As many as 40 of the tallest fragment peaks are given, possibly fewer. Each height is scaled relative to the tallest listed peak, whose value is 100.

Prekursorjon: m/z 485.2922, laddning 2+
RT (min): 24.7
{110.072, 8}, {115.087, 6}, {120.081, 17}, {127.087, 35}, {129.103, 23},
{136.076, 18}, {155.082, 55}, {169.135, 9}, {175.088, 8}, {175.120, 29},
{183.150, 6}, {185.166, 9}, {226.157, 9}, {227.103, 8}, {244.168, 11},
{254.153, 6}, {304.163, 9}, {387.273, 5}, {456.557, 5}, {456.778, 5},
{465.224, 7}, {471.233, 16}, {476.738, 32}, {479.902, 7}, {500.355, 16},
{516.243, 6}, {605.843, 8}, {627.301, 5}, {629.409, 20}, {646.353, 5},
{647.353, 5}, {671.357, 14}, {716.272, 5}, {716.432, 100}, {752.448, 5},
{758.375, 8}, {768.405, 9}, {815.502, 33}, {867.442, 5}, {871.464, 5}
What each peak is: 175.120 -> y1 +R | 387.273 -> y3 +VI | 716.432 -> y6 +TEV | 815.502 -> y7 +V | 456.778 -> y8++ +P | 155.082 -> b2 +GP | 254.153 -> b3 +V | 127.087 -> a2 | 226.157 -> a3
Sequence: GPVTEVVIR
Confidence in the match: near certain, 99%
Other candidates: none
PTMs: none | Elemental formula: C43H76N12O13 | Explained intensity: 47% | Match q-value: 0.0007 | Protein: Site-specific DNA-methyltransferase (adenine-specific) (GFC01_02170, A0A6N7IM94) | Measured neutral mass: 968.570 Da

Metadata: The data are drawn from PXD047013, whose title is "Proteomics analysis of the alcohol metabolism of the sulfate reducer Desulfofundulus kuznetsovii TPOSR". Origin (species): Desulfofundulus sp. TPOSR. Sample details: strain: TPOSR (DSM 110707); genome: GCF_011393055.1; material: cells; treatment: lactate (20 mM) as electron donor; time: mid-exponential phase. Enzyme: trypsin. These are HCD spectra acquired on Orbitrap Exploris 480.